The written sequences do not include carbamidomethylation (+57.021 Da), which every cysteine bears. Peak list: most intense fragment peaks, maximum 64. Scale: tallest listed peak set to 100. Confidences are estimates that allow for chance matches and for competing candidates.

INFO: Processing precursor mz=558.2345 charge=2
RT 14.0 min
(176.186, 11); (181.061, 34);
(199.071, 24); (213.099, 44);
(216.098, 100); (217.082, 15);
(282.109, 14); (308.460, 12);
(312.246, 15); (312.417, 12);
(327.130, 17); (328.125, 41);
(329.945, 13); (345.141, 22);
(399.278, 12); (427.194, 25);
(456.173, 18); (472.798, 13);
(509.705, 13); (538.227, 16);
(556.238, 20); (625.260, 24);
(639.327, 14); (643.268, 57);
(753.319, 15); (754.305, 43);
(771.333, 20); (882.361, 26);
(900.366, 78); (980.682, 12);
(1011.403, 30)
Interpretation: SQEQSEVDHG
ID confidence: 0.99
PTMs: none
Chemical formula: C43H66N14O21
Precursor mass error: +1.6 ppm
Share of listed intensity explained: 78%
Bond coverage: 7 of 9
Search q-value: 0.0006
Specificity: one end was not made by the enzyme
Ion assignments: 199.071 b2-NH3 | 213.099 y2 | 216.098 b2 | 217.082 SE internal | 327.130 b3-H2O | 328.125 y3 | 345.141 b3 | 427.194 y4 | 456.173 b4-NH3 | 538.227 y5-H2O | 556.238 y5 | 625.260 y6-H2O | 643.268 y6 | 753.319 y7-H2O | 754.305 y7-NH3 | 771.333 y7 | 882.361 y8-H2O | 900.366 y8 | 1011.403 y9-NH3

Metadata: Protease: Asp-N. Fragmentation: HCD; instrument: Orbitrap Exploris 480.